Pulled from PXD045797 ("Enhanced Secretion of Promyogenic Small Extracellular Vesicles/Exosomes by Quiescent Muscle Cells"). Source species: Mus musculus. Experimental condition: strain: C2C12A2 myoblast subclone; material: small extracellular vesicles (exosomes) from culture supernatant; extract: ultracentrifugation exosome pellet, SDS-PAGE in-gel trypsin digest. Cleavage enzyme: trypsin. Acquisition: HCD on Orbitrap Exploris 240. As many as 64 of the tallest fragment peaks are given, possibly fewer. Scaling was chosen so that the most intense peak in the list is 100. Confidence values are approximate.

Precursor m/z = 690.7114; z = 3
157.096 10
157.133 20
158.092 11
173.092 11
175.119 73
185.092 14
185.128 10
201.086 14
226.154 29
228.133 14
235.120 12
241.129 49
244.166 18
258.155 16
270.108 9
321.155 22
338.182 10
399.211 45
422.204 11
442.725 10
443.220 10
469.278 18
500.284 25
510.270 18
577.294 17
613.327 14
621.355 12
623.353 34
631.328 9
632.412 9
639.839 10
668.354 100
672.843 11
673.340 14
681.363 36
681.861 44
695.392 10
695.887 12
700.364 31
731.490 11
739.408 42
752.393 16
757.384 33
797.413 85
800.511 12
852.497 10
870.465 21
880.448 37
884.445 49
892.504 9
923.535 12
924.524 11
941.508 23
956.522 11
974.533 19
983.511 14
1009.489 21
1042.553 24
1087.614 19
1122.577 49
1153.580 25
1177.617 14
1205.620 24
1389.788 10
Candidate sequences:
1. EASPAPKPPVLVSPSGSPQPK: 0.99
Modifications: none
Precursor mass error: -1.6 ppm
Share of listed intensity explained: 33%
Bond coverage: 10 of 20
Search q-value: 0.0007
Observed mass: 2069.112 Da
Order taken from the database: E1-A2, S3-K7, P8-V10, G16-S17, P18-Q19, P20-K21
Ions assigned: 173.09 (a2), 201.09 (b2), 226.15 (y2-H2O), 244.17 (y2), 270.11 (b3-H2O), 399.21 (y8²⁺), 442.73 (y9²⁺), 469.28 (y4), 613.33 (y6), 632.41 (internal PKPPVL), 681.36 (b7), 695.39 (y14²⁺), 695.89 (y14²⁺ isotope), 700.36 (y7), 797.41 (y8), 884.45 (y9), 956.52 (b10-H2O), 974.53 (b10), 983.51 (y10), 1087.61 (b11), 1389.79 (y14)